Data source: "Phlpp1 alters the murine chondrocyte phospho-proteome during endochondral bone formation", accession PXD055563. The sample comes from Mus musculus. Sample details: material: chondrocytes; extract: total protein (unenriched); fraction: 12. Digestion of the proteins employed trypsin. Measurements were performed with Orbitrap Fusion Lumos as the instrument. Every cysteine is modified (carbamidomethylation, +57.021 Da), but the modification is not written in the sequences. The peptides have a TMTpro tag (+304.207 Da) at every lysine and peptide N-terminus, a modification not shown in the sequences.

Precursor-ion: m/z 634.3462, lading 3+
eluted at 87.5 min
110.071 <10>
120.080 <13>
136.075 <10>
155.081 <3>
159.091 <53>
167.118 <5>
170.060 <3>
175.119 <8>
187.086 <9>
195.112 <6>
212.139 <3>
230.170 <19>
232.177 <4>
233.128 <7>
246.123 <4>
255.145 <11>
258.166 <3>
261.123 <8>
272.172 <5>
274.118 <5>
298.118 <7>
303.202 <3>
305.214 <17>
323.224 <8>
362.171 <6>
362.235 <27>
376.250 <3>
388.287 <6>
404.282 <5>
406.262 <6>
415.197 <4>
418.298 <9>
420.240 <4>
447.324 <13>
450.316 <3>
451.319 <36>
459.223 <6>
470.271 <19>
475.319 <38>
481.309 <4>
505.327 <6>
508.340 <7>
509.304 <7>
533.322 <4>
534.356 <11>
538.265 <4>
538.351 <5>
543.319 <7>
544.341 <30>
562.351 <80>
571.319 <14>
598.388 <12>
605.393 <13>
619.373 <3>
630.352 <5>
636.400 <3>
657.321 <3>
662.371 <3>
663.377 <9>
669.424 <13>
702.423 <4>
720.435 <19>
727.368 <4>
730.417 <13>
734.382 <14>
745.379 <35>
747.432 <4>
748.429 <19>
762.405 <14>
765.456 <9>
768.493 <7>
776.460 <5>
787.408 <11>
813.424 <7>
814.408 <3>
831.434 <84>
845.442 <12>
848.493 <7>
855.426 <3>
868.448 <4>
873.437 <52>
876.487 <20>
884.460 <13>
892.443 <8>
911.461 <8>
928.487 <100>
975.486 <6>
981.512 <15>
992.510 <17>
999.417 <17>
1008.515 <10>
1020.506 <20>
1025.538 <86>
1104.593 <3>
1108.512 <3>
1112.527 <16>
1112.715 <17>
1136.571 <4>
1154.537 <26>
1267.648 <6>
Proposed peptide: GLSWQPPPYTPTPR
Match probability: 0.99
Other contenders: none close
Modified residues: only the fixed ones | Precursor mass error: -0.0 ppm | Protein match: E3 ubiquitin-protein ligase HUWE1 (Huwe1, Q7TMY8) | Position in protein: 1112-1125 | Organism: Mus musculus | Order taken from the database: P11-T12
Assigned peaks:
m/z 136.075: immonium Y
m/z 159.091: immonium W
m/z 167.118: internal-PP-CO
m/z 175.119: y1+
m/z 195.112: internal-PP
m/z 233.128: internal-PY-CO
m/z 246.123: internal-SW-CO
m/z 255.145: y2-NH3+
m/z 261.123: internal-PY
m/z 272.172: y2+
m/z 274.118: internal-SW
m/z 305.214: cleaved tag
m/z 362.171: internal-PYT
m/z 362.235: b1+
m/z 447.324: a2+
m/z 459.223: internal-PPYT
m/z 470.271: y4+
m/z 475.319: b2+
m/z 534.356: a3+
m/z 544.341: b3-H2O+
m/z 562.351: b3+
m/z 571.319: y5+
m/z 657.321: internal-PPYTPT
m/z 720.435: a4+
m/z 730.417: b4-H2O+
m/z 734.382: y6+
m/z 748.429: b4+
m/z 813.424: y7-H2O+
m/z 814.408: y7-NH3+
m/z 831.434: y7+
m/z 848.493: a5+
m/z 876.487: b5+
m/z 911.461: y8-NH3+
m/z 928.487: y8+
m/z 1008.515: y9-NH3+
m/z 1025.538: y9+
m/z 1136.571: y10-NH3+